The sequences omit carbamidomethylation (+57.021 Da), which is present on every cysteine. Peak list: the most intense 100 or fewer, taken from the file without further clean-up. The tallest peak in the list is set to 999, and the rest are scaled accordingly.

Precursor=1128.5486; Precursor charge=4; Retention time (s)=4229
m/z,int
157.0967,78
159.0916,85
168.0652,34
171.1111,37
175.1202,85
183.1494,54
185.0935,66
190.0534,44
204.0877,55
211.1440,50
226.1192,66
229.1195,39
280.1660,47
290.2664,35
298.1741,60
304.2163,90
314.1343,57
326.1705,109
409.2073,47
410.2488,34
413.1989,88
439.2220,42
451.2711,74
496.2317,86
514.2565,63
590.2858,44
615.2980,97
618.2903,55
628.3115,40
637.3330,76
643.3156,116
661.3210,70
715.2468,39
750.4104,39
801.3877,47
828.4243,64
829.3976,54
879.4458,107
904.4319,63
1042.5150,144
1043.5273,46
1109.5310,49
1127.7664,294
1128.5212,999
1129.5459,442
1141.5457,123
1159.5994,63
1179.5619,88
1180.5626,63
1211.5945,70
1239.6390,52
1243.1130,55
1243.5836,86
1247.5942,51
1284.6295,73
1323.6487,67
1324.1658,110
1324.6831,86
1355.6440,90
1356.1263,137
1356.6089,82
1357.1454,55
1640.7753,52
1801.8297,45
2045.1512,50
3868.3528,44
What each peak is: 175.1202 is y1+; 451.2711 is y3+; 637.3330 is y5+; 750.4104 is y6+; 879.4458 is y7+; 1042.5150 is y8+; 1179.5619 is y9+; 590.2858 is y9++; 1243.1130 is y21++; 1355.6440 is y23++; 185.0935 is b2+; 298.1741 is b3+; 413.1989 is b4+; 514.2565 is b5+; 661.3210 is b6+; 1801.8297 is b16+; 1211.5945 is b32+++; 1323.6487 is y23-CH4SO++; 280.1660 is b3-H2O+; 496.2317 is b5-H2O+; 643.3156 is b6-H2O+; 157.0967 is a2+; 171.1111 is int(LG); 183.1494 is int(PI-CO); 211.1440 is int(PI); 226.1192 is int(PQ); 229.1195 is int(ID); 314.1343 is int(PTD); 326.1705 is int(PID); 159.0916 is immonium W; 1043.5273 is y8+ M+1; 1180.5626 is y9+ M+1
Peptide call: SPIDTFPTDPIKESSWPQGFGQLTQLGM[Oxidation]EQHYELGEYIR (confidence 0.90)
Molecular formula: C203H300N50O65S | Intensity explained: 38% | From protein: Prostatic acid phosphatase (ACP3, P15309) | Location: 48-86 | Observed mass: 4510.165 Da | Order not fixed by the main ion series: S1-P2, P7-W16, P17-Q18, G19-Q30, G35-E36, Y37-I38

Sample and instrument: This one is from Homo sapiens. Recorded for this sample: material: spermatozoa; clinical group: healthy normozoospermic fertile. Proteins were digested with trypsin. Source instrument: Q Exactive HF.